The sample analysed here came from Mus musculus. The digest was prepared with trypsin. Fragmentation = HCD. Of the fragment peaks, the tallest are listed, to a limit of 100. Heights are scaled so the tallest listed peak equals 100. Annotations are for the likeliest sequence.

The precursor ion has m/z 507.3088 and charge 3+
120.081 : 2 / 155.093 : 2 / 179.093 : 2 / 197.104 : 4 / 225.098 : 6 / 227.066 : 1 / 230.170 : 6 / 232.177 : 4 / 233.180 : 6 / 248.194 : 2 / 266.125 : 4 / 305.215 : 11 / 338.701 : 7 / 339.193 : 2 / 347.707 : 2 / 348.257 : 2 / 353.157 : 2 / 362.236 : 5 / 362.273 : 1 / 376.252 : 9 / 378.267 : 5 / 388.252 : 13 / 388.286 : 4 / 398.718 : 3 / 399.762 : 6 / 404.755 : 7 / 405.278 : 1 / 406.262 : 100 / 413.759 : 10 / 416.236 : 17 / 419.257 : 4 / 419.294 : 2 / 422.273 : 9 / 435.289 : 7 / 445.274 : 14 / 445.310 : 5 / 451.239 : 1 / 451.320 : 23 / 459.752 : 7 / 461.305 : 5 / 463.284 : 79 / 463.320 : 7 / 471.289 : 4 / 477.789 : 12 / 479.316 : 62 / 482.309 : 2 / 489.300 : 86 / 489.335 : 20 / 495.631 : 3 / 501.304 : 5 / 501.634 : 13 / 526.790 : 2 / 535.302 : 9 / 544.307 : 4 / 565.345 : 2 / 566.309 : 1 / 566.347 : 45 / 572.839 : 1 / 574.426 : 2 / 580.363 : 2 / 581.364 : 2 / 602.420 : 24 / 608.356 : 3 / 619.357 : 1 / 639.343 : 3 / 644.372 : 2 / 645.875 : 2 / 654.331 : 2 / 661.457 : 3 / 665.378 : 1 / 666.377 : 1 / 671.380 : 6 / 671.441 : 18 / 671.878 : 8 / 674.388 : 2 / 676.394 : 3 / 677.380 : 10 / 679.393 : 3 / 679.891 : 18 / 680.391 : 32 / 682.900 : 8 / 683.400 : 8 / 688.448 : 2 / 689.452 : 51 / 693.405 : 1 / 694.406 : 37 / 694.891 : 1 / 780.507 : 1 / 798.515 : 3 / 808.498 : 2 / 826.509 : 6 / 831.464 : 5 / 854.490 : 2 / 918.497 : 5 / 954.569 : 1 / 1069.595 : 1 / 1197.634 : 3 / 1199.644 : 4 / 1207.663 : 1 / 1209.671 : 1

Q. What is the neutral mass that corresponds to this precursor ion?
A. Multiplying (m/z − 1.00728) by 3 gives a neutral mass of 1518.905 Da.

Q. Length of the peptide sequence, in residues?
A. Residues: 8.

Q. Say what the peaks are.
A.
305.22  intact tag
338.70  y3-H2O^2
339.19  y3-NH3^2
347.71  y3^2
348.26  a1
353.16  SHQ internal
376.25  b1
404.76  b5-H2O^2
413.76  b5^2
416.24  y4^2
451.24  y5-NH3^2
451.32  y1
459.75  y5^2
477.79  b6^2
489.34  b2
501.30  precursor-H2O^3
501.63  precursor-NH3^3
526.79  b7-NH3^2
535.30  b7^2
566.35  y2
572.84  y7^2
574.43  a3
602.42  b3
661.46  a4
671.44  b4-H2O
676.39  y3-H2O
677.38  y3-NH3
689.45  b4
694.41  y3
798.52  a5
808.50  b5-H2O
826.51  b5
831.46  y4
918.50  y5
954.57  b6
1069.60  b7

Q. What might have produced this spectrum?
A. (+304.21)-ALLSHQDK(+304.21)
Conf.: 99%

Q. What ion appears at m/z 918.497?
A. Peak m/z 918.497 -> y5: the last 5 residues (SHQDK), charge 1+.